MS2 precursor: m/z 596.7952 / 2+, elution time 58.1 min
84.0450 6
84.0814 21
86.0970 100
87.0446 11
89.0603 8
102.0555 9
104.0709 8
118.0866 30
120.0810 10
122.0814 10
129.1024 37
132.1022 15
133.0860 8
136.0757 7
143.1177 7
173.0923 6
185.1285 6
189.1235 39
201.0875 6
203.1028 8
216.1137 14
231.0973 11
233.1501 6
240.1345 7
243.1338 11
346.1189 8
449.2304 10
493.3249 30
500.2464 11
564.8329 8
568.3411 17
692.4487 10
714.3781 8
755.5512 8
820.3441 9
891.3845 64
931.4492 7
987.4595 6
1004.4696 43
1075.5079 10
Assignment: KEFNEDGALAV
Probability correct: 0.90
Modified residues: none | Monoisotopic mass: 1191.5772 Da | Error: -1.1 ppm | Explained intensity: 54% | Bond coverage: 4 of 10 | Order taken from the database: K1-G7
Assignments: 118.09 y1, 189.12 y2, 820.34 b7, 891.38 b8, 1004.47 b9, 1075.51 b10, 240.13 b2-H2O, 185.13 AL internal, 84.05 imm E-H2O, 84.08 imm K-NH3, 86.10 imm L/I, 102.06 imm E, 120.08 imm F

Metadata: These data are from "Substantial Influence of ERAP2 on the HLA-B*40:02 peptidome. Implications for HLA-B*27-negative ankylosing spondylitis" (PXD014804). The biological material was derived from Homo sapiens. Sample conditions: strain: HMy2.C1R transfected with HLA-B*40:02; material: B lymphoblastoid cells; extract: HLA class I-bound peptides (W6/32 immunoaffinity, acid elution). The peptides were analyzed without enzymatic digestion. The spectra come from Q Exactive, and fragmentation was by HCD.